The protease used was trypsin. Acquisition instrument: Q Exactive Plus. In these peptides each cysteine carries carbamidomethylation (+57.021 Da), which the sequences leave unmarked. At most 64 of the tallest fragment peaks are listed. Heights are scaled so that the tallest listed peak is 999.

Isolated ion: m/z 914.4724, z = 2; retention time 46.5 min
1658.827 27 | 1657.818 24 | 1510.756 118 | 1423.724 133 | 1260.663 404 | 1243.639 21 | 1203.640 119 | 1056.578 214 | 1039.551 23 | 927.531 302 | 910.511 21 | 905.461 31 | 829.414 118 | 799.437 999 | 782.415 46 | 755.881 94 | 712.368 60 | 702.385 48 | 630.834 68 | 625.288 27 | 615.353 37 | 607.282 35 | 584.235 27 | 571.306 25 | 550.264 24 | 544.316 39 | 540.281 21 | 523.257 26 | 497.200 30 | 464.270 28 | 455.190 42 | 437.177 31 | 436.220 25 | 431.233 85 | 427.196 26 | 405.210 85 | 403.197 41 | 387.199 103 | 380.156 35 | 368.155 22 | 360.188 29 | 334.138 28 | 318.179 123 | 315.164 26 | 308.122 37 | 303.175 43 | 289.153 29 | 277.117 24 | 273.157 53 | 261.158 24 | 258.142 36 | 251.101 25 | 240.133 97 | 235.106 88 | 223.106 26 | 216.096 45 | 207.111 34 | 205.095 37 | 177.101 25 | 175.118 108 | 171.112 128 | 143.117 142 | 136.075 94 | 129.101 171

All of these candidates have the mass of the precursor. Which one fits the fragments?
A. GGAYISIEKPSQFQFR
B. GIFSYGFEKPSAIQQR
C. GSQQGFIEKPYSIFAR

Candidate B.

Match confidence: 99%
Interpreted peaks: 136.075 (imm Y), 143.117 (a2), 171.112 (b2), 175.118 (y1), 177.101 (internal-GF-CO), 205.095 (internal-GF), 207.111 (internal-FS-CO), 223.106 (internal-SY-CO), 235.106 (internal-FS), 240.133 (internal-EK-H2O), 251.101 (internal-SY), 258.142 (internal-EK), 261.158 (internal-IF), 277.117 (internal-FE), 303.175 (y2), 308.122 (internal-SYG), 318.179 (b3), 334.138 (internal-GFE), 368.155 (internal-YGF), 387.199 (b4-H2O), 405.210 (b4), 431.233 (y3), 455.190 (internal-FSYG), 464.270 (y8++), 497.200 (internal-YGFE), 544.316 (y4), 550.264 (b5-H2O), 607.282 (b6-H2O), 615.353 (y5), 625.288 (b6), 630.834 (y11++), 702.385 (y6), 712.368 (y12++), 755.881 (y13++), 782.415 (y7-NH3), 799.437 (y7), 829.414 (y14++), 905.461 (prec-H2O++), 910.511 (y8-NH3), 927.531 (y8), 1039.551 (y9-NH3), 1056.578 (y9), 1203.640 (y10), 1243.639 (y11-NH3), 1260.663 (y11), 1423.724 (y12), 1510.756 (y13), 1657.818 (y14), 1658.827 (y14 M+1)